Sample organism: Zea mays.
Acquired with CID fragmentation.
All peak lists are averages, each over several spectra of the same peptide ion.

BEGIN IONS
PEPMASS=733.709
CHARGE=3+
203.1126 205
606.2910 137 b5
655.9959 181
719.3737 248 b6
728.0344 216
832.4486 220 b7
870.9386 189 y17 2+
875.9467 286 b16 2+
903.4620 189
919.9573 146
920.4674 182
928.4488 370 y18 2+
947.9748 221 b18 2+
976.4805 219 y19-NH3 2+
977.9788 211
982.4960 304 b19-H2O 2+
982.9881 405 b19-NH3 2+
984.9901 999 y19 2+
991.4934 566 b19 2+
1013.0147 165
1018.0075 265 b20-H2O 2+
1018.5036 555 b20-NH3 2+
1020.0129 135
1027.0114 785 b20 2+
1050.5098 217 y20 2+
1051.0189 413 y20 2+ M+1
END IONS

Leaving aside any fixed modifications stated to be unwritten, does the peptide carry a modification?
Nope.

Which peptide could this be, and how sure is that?
VMLDFLLASHKPDPSVSGSAQ
Conf.: 0.99
Other possibilities: none found

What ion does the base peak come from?
m/z 984.9901 corresponds to y19 2+, i.e. the last 19 residues (LDFLLASHKPDPSVSGSAQ), charge 2+.

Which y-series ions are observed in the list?
y17, y18, y19 and y20.